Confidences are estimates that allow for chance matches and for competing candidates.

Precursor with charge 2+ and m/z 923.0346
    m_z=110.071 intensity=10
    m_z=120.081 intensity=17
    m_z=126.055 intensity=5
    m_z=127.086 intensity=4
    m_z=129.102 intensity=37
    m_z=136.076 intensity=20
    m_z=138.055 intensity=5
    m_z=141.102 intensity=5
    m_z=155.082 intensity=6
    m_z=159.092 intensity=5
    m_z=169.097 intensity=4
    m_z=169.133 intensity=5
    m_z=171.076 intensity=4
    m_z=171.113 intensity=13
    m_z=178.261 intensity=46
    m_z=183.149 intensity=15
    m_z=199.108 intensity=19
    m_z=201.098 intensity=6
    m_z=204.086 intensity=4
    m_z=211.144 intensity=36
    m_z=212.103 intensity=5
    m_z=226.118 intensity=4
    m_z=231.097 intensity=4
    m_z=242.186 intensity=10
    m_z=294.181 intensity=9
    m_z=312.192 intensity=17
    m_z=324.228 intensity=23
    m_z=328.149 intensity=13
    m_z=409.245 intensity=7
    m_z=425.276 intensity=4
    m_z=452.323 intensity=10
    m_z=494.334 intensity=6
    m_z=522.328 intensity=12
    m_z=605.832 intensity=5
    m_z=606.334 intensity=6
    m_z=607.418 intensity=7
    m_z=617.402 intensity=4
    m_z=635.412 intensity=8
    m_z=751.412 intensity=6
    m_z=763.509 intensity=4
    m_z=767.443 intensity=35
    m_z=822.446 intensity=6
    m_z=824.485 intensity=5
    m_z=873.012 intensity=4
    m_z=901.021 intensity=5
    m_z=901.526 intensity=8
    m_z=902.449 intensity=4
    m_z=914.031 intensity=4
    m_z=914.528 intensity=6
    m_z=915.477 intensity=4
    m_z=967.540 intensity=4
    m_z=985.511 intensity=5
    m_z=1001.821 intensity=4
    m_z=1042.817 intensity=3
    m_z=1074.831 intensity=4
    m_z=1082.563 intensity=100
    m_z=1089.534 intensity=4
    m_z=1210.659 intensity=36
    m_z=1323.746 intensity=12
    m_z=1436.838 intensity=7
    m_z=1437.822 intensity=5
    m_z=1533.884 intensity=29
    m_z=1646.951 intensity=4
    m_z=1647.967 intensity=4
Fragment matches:
231.097	y2
328.149	y3
751.412	y7
822.446	y8
985.511	y9
1082.563	y10
1210.659	y11
605.832	y11 2+
1323.746	y12
1436.838	y13
1533.884	y14
767.443	y14 2+
1646.951	y15
199.108	b2
312.192	b3
409.245	b4
522.328	b5
635.412	b6
763.509	b7
294.181	b3-H2O
617.402	b6-H2O
171.113	a2
494.334	a5
607.418	a6
914.031	precursor-H2O 2+
914.528	precursor-NH3 2+
127.086	internal-GP-CO
155.082	internal-GP
183.149	internal-PL-CO
211.144	internal-PL
226.118	internal-AGP
242.186	internal-IK
324.228	internal-LPL
452.323	internal-PLIK
136.076	immonium Y
606.334	y11 2+ 13C
1647.967	y15 13C
Peptide candidates:
#1 TPLPLIKPYAGPRLPPD (very strong, 99%)
Modified residues: none
Precursor error: -0.7 ppm
Matched intensity: 71%
Bond coverage: 11 of 16
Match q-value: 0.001
Source protein: Transcription initiation factor TFIID subunit 9B (TAF9B, Q9HBM6)
Location: 102-118
Taxon: Homo sapiens
Stretches of unproven order: T1-P2, G11-L14, P16-D17

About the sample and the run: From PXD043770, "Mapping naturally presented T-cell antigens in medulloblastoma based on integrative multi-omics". Species sampled: Homo sapiens. The sample: material: brain tumor tissue; clinical group: medulloblastoma; extract: HLA class II immunoprecipitation (Tü39 and L243). These are peptides measured without any protease digest. MS2 spectra: HCD, acquired on Orbitrap Fusion Lumos.